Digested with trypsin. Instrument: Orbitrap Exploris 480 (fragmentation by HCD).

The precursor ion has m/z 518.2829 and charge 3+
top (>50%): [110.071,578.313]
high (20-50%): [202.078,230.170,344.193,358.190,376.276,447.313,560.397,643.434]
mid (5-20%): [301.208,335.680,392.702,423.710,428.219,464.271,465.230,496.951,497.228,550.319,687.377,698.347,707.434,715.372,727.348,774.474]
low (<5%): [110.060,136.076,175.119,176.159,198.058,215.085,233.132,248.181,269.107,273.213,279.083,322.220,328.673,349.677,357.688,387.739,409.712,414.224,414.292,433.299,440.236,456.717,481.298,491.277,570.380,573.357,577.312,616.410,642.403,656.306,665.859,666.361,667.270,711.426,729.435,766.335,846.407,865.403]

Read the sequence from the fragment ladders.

With a charge of 3+, the precursor at m/z 518.2829 amounts to 1551.827 Da as a neutral molecule.

y series, reading in from the C-terminus, initial value water plus a proton (19.018):
y1 376.276: +357.258 = K(+229.16)
y2 447.313: +71.037 = A
y3 560.397: +113.084 = L/I
y4 707.434: +147.037 = M(+15.99)
Step from the last y ion to MH+: 845.40 = a gap, left open

b ions in order from the N-terminus, measured from a proton (1.007):
b1 301.208: +300.201 = A with the terminal +229.16
b2 464.271: +163.063 = Y
b3 578.313: +114.042 = N
b4 715.372: +137.059 = H
b5 846.407: +131.035 = M

Matched peptide: [+229.1629]-AYNHMM[+15.9949]LAK[+229.1629]. Calculated mass: 1551.831 Da. The mass differences alone cannot distinguish L from I.

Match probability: 99%
Identified fragments: 110.07 -> immonium H, 136.08 -> immonium Y, 230.17 -> intact tag, 269.11 -> HM internal, 273.21 -> a1, 279.08 -> MM[+15.9949] internal, 301.21 -> b1, 349.68 -> b4-NH3^2, 358.19 -> b4^2, 376.28 -> y1, 423.71 -> b5^2, 447.31 -> y2, 464.27 -> b2, 496.95 -> prec-CH4SO^3, 497.23 -> b6^2, 550.32 -> a3, 560.40 -> y3, 578.31 -> b3, 643.43 -> y4-CH4SO, 687.38 -> a4, 698.35 -> b4-NH3, 707.43 -> y4, 715.37 -> b4, 774.47 -> y5-CH4SO, 846.41 -> b5